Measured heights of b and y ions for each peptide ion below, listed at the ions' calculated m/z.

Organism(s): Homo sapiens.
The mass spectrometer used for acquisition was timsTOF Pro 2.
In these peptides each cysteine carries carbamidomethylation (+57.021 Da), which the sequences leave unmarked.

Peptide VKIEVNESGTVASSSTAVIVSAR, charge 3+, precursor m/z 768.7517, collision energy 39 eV
644.409 <100> y6
545.341 <68> y5
715.446 <44> y7
432.257 <44> y4
816.494 <33> y8
903.526 <30> y9
333.188 <27> y3
1057.552 <27> b10
1077.590 <27> y11
470.297 <22> b4
990.558 <21> y10
657.849 <19> b13(2+)
701.365 <16> b14(2+)
341.255 <15> b3
614.333 <13> b12(2+)
569.366 <11> b5
899.483 <11> b8
683.409 <11> b6
812.451 <10> b7
1247.695 <10> y13
406.729 <10> b7(2+)
1148.627 <10> y12
1314.690 <10> b13
956.505 <9> b9
1156.621 <9> b11
1401.722 <8> b14
578.814 <8> b11(2+)
1227.658 <7> b12
529.280 <6> b10(2+)
982.500 <6> y20(2+)
228.171 <5> b2
539.299 <5> y11(2+)
1348.743 <5> y14
1492.797 <2> y16
795.404 <2> b16(2+)

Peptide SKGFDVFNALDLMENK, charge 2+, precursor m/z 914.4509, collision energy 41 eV
216.134 <100> b2
634.320 <93> b6
273.156 <77> b3
521.239 <70> y4
1194.582 <58> y10
1567.746 <58> b14
1194.579 <55> b11
1408.678 <51> y12
1047.514 <49> y9
862.434 <45> y7
420.224 <37> b4
895.431 <30> b8
781.388 <28> b7
535.251 <27> b5
1438.703 <26> b13
1079.552 <22> b10
634.323 <21> y5
749.350 <13> y6
933.471 <13> y8
261.156 <12> y2
390.198 <12> y3
1293.651 <12> y11
1612.768 <11> y14

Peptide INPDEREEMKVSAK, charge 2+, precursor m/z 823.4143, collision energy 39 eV
1418.694 <100> y12
532.345 <94> y5
1114.483 <69> b9
404.250 <60> y4
228.134 <52> b2
663.386 <41> y6
983.443 <36> b8
1206.615 <26> y10
305.182 <15> y3
1242.578 <15> b10
854.400 <12> b7

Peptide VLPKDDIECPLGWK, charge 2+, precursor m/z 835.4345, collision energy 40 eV
1232.562 <100> y10
1337.677 <91> b12
333.192 <71> y2
889.424 <62> y7
1117.535 <38> y9
1360.657 <35> y11

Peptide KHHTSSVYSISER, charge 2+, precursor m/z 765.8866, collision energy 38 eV
403.220 <100> b3
754.373 <80> y6
1265.612 <73> y11
1027.496 <71> b9
504.278 <44> y4
1027.505 <44> y9
266.161 <29> b2
1128.553 <24> y10

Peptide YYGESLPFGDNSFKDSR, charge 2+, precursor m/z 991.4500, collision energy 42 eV
1269.586 <100> y11
513.198 <89> b4
1025.465 <88> y9
1129.484 <58> b10
384.155 <55> b3
377.178 <52> y3
713.314 <52> b6
262.151 <49> y2
853.416 <47> y7
327.134 <45> b2
810.367 <43> b7
652.341 <30> y5
1382.670 <27> y12
1605.722 <24> b14
1655.766 <22> y15
505.273 <11> y4

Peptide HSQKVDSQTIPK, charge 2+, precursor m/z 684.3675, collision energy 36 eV
244.166 <100> y2
788.415 <72> y7
1143.637 <46> y10
910.438 <39> b8
481.252 <33> b4
357.250 <28> y3
1011.485 <27> b9
1124.569 <22> b10
1230.669 <22> y11
225.098 <20> b2
887.483 <20> y8
580.320 <19> b5
695.347 <18> b6
673.388 <17> y6
586.356 <8> y5

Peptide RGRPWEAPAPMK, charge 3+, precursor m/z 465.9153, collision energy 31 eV
511.270 <100> b9(2+)
475.751 <71> b8(2+)
391.706 <44> b6(2+)
559.796 <39> b10(2+)
427.225 <36> b7(2+)
278.153 <25> y2
782.406 <25> b6
375.206 <20> y3
950.495 <20> b8
620.319 <18> y11(2+)
543.296 <10> y5
1021.533 <9> b9
653.363 <8> b5
370.231 <4> b3
467.284 <4> b4
853.443 <4> b7

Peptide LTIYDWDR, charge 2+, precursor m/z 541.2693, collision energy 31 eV
867.400 <100> y6
476.225 <64> y3
754.315 <61> y5
591.252 <43> y4
968.447 <42> y7
328.223 <19> b3

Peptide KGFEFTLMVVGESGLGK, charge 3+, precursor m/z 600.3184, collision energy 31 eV
647.336 <100> y7
462.235 <86> b4
1053.544 <84> b9
746.404 <78> y8
477.741 <71> b8(2+)
823.435 <60> b7
845.473 <53> y9
954.475 <53> b8
374.240 <45> y4
710.351 <42> b6
669.360 <41> y13(2+)
317.218 <20> y3
609.303 <20> b5
461.272 <13> y5
590.314 <11> y6
976.513 <10> y10